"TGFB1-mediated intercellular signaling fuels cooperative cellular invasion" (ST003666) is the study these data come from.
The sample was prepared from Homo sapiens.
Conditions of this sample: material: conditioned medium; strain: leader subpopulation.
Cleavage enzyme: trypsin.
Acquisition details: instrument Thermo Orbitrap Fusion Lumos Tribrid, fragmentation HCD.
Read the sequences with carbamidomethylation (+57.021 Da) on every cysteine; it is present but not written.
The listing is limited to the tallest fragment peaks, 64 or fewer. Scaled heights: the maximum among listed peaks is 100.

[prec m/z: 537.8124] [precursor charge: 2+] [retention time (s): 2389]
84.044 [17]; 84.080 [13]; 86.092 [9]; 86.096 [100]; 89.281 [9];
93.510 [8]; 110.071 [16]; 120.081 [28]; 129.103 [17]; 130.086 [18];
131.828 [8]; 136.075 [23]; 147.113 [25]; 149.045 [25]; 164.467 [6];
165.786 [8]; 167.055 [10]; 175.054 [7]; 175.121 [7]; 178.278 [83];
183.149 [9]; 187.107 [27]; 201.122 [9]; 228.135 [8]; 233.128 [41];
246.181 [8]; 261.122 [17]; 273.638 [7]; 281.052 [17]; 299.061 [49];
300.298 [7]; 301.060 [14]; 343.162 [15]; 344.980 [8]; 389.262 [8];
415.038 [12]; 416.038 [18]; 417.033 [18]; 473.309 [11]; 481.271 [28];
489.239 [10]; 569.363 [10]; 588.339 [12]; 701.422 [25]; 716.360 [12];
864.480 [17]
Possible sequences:
1) IPYLDNLVK: 0.99
Monoisotopic mass: 1073.6121 Da | Mass error: -1.7 ppm | Share of listed intensity explained: 39% | Bond coverage: 8 of 8 | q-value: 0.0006 | Protein: Importin-5 (IPO5, O00410) | Organism: Homo sapiens | Termini: one end was not made by the enzyme
Labelled peaks:
  84.080 imm. K-NH3
  86.096 imm. L/I
  129.103 y1-H2O
  130.086 y1-NH3
  136.075 imm. Y
  147.113 y1
  183.149 a2
  246.181 y2
  343.162 internal LDN
  473.309 y4
  481.271 y8++
  588.339 y5
  701.422 y6
  716.360 b6
  864.480 y7